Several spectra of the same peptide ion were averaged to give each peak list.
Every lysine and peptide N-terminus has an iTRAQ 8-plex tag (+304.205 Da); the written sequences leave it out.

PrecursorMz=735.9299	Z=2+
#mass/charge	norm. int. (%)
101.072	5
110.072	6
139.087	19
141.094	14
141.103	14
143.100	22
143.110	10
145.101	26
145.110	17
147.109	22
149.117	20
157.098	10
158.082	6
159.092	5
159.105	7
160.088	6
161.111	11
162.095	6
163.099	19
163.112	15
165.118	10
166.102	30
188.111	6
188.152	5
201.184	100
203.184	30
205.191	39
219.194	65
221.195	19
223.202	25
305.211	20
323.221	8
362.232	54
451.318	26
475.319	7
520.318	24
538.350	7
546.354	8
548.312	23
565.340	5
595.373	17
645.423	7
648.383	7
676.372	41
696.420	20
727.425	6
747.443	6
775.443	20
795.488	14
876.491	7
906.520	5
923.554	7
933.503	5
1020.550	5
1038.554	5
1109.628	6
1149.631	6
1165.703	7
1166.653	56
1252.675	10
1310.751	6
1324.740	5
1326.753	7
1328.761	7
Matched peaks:
* 451.318 = y1 +K
* 538.350 = y2 +S
* 595.373 = y3 +G
* 696.420 = y4 +T
* 795.488 = y5 +V
* 923.554 = y6 +Q
* 1109.628 = y7 +W
* 362.232 = b1 +G
* 548.312 = b2 +W
* 676.372 = b3 +Q
* 775.443 = b4 +V
* 876.491 = b5 +T
* 933.503 = b6 +G
* 1020.550 = b7 +S
* 906.520 = y6-NH3
* 520.318 = a2
* 648.383 = a3
* 747.443 = a4
* 727.425 = parent-NH3(2+)
* 101.072 = immonium Q
* 159.092 = immonium W
* 305.211 = intact tag
Candidate sequences: {"GWQVTGSK": "99%"}
Species: Escherichia coli

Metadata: Source species: Escherichia coli. Precursor fragmentation: HCD.